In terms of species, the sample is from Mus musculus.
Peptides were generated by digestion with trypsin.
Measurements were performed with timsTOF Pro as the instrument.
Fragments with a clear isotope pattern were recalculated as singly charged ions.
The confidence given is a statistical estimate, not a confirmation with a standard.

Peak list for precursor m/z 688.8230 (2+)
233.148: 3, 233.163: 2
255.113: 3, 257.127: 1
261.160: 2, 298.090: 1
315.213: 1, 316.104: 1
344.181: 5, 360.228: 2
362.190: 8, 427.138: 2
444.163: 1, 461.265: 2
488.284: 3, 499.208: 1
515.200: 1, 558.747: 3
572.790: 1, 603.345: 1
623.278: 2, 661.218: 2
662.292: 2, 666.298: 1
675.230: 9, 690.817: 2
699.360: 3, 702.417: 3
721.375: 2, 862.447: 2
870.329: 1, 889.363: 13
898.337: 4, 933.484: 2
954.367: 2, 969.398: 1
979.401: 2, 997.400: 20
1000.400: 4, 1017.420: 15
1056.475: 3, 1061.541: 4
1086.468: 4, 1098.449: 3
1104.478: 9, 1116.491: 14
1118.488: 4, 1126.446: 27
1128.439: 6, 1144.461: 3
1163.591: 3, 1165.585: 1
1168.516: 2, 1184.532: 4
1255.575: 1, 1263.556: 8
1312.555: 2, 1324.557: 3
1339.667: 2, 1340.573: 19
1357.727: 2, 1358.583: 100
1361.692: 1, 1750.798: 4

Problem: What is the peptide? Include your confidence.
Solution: IFVQK(+86.04)C(+57.02)AQC(+57.02)H, 90%

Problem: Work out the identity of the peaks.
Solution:
ion	m/z
a2	233.163
b2	261.160
y2	316.104
b3	360.228
y3-NH3	427.138
y3	444.163
b4	488.284
y4	515.200
y8++	558.747
y5	675.230
b5	702.417
b6	862.447
y6	889.363
b7	933.484
y7-NH3	1000.400
y7	1017.420
b8	1061.541
y8	1116.491
y9	1263.556

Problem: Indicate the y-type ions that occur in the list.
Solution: y2, y3, y4, y5, y6, y7, y8 and y9.

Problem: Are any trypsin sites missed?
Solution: No missed sites.

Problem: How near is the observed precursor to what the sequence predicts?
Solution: Compared with the calculated m/z (688.8261), the error amounts to -4.5 ppm.

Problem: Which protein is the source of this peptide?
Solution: Cytochrome c, testis-specific (Cyct, P00015), residues 10 to 19; number of other genes with the same peptide: 3.